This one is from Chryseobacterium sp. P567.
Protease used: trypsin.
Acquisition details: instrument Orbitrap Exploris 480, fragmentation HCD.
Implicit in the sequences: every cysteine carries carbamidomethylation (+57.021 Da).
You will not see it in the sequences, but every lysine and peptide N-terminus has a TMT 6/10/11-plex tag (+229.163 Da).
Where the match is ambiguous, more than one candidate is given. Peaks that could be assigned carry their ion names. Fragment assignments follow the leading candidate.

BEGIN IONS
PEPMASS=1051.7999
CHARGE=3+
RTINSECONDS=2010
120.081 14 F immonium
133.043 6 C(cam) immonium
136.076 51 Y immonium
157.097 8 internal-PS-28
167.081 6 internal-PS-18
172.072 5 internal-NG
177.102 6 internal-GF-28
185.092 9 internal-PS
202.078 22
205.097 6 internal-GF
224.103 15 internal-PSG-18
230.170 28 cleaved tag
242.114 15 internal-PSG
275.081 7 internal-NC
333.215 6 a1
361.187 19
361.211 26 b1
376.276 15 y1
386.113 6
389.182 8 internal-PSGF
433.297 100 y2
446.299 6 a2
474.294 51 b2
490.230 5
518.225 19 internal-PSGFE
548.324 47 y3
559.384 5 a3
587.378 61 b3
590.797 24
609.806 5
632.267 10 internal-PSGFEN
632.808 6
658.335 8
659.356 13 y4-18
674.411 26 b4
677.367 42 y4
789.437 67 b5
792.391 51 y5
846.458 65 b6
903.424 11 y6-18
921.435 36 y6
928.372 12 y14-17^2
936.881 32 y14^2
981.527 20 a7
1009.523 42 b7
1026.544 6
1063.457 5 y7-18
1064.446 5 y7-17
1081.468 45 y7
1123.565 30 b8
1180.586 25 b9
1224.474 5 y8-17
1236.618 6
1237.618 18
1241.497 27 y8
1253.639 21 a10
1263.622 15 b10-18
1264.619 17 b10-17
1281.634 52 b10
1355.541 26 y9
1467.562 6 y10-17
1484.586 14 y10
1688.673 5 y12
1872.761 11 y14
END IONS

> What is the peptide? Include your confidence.
MIISDGYNGTPSGFENCCEDEDGK
Probability correct: 99%

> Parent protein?
dCMP deaminase family protein (EU348_13075, A0A411DNW6, Chryseobacterium indologenes), residues 35 to 58.

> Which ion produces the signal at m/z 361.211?
At m/z 361.211: b1, corresponding to the first residue (M), charge 1+.